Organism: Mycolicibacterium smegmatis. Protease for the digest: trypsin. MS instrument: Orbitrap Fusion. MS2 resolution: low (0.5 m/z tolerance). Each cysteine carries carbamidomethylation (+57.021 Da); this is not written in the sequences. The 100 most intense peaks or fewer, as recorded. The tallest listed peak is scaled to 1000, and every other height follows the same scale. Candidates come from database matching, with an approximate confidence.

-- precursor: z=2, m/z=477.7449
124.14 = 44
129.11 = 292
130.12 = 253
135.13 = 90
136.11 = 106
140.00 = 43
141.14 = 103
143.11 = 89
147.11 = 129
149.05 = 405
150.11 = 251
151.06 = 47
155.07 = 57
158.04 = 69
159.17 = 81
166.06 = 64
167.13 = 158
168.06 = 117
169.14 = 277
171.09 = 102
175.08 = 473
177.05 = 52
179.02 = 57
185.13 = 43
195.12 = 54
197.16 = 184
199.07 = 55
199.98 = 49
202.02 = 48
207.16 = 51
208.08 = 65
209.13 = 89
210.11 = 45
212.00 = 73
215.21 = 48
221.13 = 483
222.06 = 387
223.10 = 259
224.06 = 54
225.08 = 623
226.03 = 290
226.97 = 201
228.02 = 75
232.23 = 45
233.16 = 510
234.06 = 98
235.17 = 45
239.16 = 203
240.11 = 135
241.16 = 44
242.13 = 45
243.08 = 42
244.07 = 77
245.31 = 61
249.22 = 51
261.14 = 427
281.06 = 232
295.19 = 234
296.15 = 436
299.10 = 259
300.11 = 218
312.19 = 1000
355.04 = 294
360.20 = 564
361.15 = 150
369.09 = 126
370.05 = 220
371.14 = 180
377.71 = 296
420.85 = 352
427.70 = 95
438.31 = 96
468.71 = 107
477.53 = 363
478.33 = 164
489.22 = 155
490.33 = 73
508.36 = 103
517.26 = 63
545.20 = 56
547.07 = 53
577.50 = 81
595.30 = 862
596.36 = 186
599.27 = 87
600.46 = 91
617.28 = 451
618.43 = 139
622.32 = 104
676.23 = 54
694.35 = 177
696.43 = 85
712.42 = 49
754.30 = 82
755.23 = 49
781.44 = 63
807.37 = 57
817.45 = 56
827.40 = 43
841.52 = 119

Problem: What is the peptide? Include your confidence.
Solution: M(+15.99)LVPADHR
Probability: 0.99

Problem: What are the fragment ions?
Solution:
312.19 → y2
595.30 → y5
360.20 → b3
233.16 → a2
175.08 → y1
261.14 → b2
295.19 → y2-17
596.36 → y5 13C
694.35 → y6
361.15 → b3 13C
468.71 → parent-18^2
807.37 → y7

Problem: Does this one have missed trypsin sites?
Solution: Count: 0.